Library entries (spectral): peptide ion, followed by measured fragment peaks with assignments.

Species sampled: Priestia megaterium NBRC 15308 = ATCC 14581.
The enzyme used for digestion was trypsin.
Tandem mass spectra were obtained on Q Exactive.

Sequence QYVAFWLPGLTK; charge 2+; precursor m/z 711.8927
101.071 133 a1+,
104.053 37,
120.081 450 imm(F),
129.066 71,
129.102 320 y1-H2O+,
129.839 37,
130.065 235,
130.086 114 y1-NH3+,
134.807 38,
136.076 481 imm(Y),
139.088 38,
141.103 43,
147.112 172 y1+,
155.081 225 internal-PG,
159.092 185 imm(W),
169.097 130,
170.044 38,
170.059 40,
173.128 74,
175.119 196,
183.150 39,
186.087 86,
187.071 70,
187.086 41,
187.108 43,
191.118 90 internal-AF-CO,
197.128 51,
201.123 51,
202.086 63,
212.103 62,
219.113 123 internal-AF,
222.122 48,
231.112 61,
240.006 37,
246.124 435,
247.107 373,
248.160 200 y2+,
249.122 69,
264.134 227 a2+,
268.164 258 internal-LPG,
274.118 336 b2-H2O+,
275.100 77 b2-NH3+,
277.118 76,
292.128 116 b2+,
339.867 39,
346.173 114,
351.201 141,
361.243 54 y3+,
372.190 78,
373.188 131 b3-H2O+,
374.170 532 b3-NH3+,
405.191 55 internal-AFW,
413.423 42,
418.264 74 y4+,
444.224 121 b4-H2O+,
445.210 106 b4-NH3+,
497.310 69 y5-H2O+,
515.319 999 y5+,
555.630 48,
586.427 48,
612.298 52,
628.397 205 y6+,
727.328 56,
890.464 52
Match confidence: confident

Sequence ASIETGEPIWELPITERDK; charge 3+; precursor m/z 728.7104
159.077 50 b2+,
159.091 117 imm(W),
173.129 96 internal-SI-CO,
183.149 297 internal-PI-CO,
187.071 64 internal-GE,
195.077 29,
197.128 39 internal-IT-H2O,
201.123 35 internal-SI,
210.124 21,
211.144 137 internal-PI,
213.087 52,
215.139 148 internal-IT,
227.102 48 internal-EP,
240.097 36,
243.134 97 internal-IE,
244.166 40 a3+,
254.150 126 b3-H2O+,
284.124 62 internal-GEP,
288.118 55 internal-ETG,
292.531 21,
299.058 33,
308.161 26,
312.160 23,
316.130 99 internal-WE,
325.187 59,
340.189 22 internal-EPI,
353.143 22,
397.221 88 internal-PIW,
401.211 25 b4+,
412.187 37,
418.242 67 y3+,
429.211 47 internal-IWE,
429.738 67 y7++,
482.072 21,
486.277 22 y8++,
498.265 23,
512.091 38,
520.305 24,
526.266 229 internal-EPIW,
547.282 23 y4+,
597.331 43 internal-PITER,
609.638 21,
639.354 44 internal-PIWEL,
643.834 27 y10++,
644.342 47,
648.331 106 y5+,
712.360 61 internal-PITERD,
730.369 221,
748.906 66 y12++,
749.413 67 y12++ M+1,
761.410 28 y6+,
841.440 41 y7-NH3+,
843.463 41,
858.468 999 y7+,
954.500 24,
971.553 346 y8+,
1000.453 158,
1082.588 35 y9-H2O+,
1100.598 225 y9+,
1158.575 56,
1286.673 409 y10+,
1496.813 160 y12+,
2175.085 27,
2175.774 25
Match confidence: confident

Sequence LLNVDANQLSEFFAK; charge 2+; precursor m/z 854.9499
239.114 385,
240.097 524,
241.081 438,
244.092 213,
257.124 416,
259.092 455,
294.144 214,
311.135 306,
317.128 385,
323.134 174,
328.161 293,
339.166 192,
340.160 194,
341.218 504 b3+,
356.191 278 internal-NQL,
360.140 232,
370.125 176,
411.195 182,
439.187 149,
440.210 174,
446.170 151,
456.219 181,
471.224 245,
489.182 271,
510.267 211,
511.255 178,
512.291 374 y4+,
518.226 199,
522.226 242,
538.258 222,
541.371 446,
567.253 172,
582.250 292,
586.341 151,
588.253 157,
597.226 210,
621.300 164,
650.287 397,
667.313 198,
668.304 200,
709.334 137,
710.311 497,
724.288 153,
728.361 576 y6+,
732.326 158,
749.360 176,
765.376 244,
781.366 151,
841.448 425 y7+,
884.366 233,
920.391 146,
938.384 519,
952.480 177 y8-NH3+,
1037.453 205,
1047.436 242,
1083.547 387 y9+,
1108.490 755,
1154.586 483 y10+,
1171.675 514,
1252.587 147 y11-NH3+,
1269.610 999 y11+,
1294.569 196,
1368.675 290 y12+,
1482.723 230 y13+
Match confidence: confident

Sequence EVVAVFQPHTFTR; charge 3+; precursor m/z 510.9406
120.081 582 imm(F),
129.102 153,
130.086 64,
138.091 52,
141.102 188,
142.123 184,
143.118 186,
147.113 85,
152.107 81,
157.133 71,
158.092 65 y1-NH3+,
159.092 47,
165.102 163,
169.097 113,
171.113 164,
175.119 490 y1+,
182.129 99,
183.113 339,
183.148 62,
185.165 113,
187.144 157,
200.139 46,
201.123 368 a2+,
210.123 93,
211.108 76 b2-H2O+,
211.143 60,
213.160 51,
215.139 88,
217.134 93,
219.149 90,
226.118 80,
229.118 77 b2+,
235.119 160,
245.128 45,
247.143 52,
274.187 280,
276.135 169,
282.181 76,
305.162 53,
310.176 209 b3-H2O+,
310.211 46,
331.172 129 y5++,
333.731 48,
357.249 278,
381.211 46 b4-H2O+,
402.212 154,
419.240 854,
524.283 158 y4+,
532.324 277,
631.392 114,
643.333 111 y5-H2O+,
661.342 112 y5+,
666.455 51,
667.457 396,
740.383 124 y6-H2O+,
745.433 136,
758.394 999 y6+,
793.414 66,
808.431 57,
858.515 133,
869.423 60 y7-NH3+,
869.431 88,
886.452 68 y7+,
973.542 152
Match confidence: confident

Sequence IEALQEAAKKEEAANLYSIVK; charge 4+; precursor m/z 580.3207
173.092 167 internal-EA-CO,
173.128 140 internal-SI-CO,
175.119 250,
183.076 204 internal-EA-H2O,
183.150 95,
185.129 165 internal-AL,
186.088 79 internal-AN,
197.128 215,
200.104 62,
200.140 232 internal-AK,
201.087 199 internal-EA,
201.123 225 internal-SI,
204.134 52,
215.139 999 a2+,
225.123 159 b2-H2O+,
228.135 163 internal-NL,
228.173 76 y2-H2O+,
231.098 75,
232.140 84,
239.094 111,
240.097 139 internal-QE-H2O,
240.134 94,
242.150 218 internal-LQ,
243.133 914 b2+,
246.181 346 y2+,
249.160 75,
258.108 196 internal-QE,
285.007 403,
296.161 132 b3-H2O+,
301.059 78,
312.119 189,
313.186 115 internal-ALQ,
314.169 385 b3+,
346.176 203 internal-LYS-H2O,
354.166 101,
355.070 93,
356.070 296,
357.066 365,
358.067 680,
359.265 63 y3+,
364.187 63 internal-LYS,
383.157 123,
442.226 85 internal-EALQ,
446.297 420 y4+,
460.214 102,
573.301 58,
599.334 60,
609.360 648 y5+,
624.304 69,
639.343 93,
657.355 137,
683.862 62,
722.448 129 y6+,
728.403 64,
782.442 64 y14++,
796.401 52,
799.424 61,
836.487 212 y7+,
842.438 54,
978.566 105 y9+,
1107.587 135,
1176.868 59,
1236.644 60 y11+,
1364.743 94 y12+
Match confidence: confident

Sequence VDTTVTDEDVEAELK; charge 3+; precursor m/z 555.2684
120.080 201,
129.066 114,
129.102 827 y1-H2O+,
130.050 103,
130.065 232,
130.086 484 y1-NH3+,
147.113 586 y1+,
155.081 150,
157.133 109,
159.091 120,
167.081 88,
169.097 347,
169.133 123,
171.077 154,
171.148 71,
173.092 76 internal-EA-CO,
173.128 252 internal-TV-CO,
175.119 285,
181.061 139,
183.076 182 internal-EA-H2O,
183.113 166 internal-TV-H2O,
183.148 80,
185.056 77,
185.092 230,
187.107 440 a2+,
189.087 176 internal-DT-CO,
199.071 182 internal-DT-H2O,
199.107 149,
201.087 289 internal-EA,
201.122 323 internal-TV,
215.102 457 b2+,
217.081 666 internal-DT,
227.065 81 internal-DE-H2O,
227.103 157,
229.118 132 internal-VE,
232.140 84,
242.186 143 y2-H2O+,
243.133 97 internal-EL,
245.076 339 internal-DE,
260.197 999 y2+,
282.109 320,
284.160 189,
298.139 229 b3-H2O+,
300.118 290,
312.119 176 internal-EAE-H2O,
314.171 84 internal-AEL,
316.150 174 b3+,
330.129 342 internal-EAE,
337.186 142,
346.124 132 internal-TDE,
353.184 83,
371.228 198 y3-H2O+,
381.177 296,
397.214 85,
399.186 482 b4-H2O+,
417.196 106 b4+,
460.277 576 y4+,
467.120 133,
480.247 73,
498.256 100 b5-H2O+,
571.309 244 y5-H2O+,
589.318 654 y5+,
688.387 359 y6+,
803.415 218 y7+
Match confidence: confident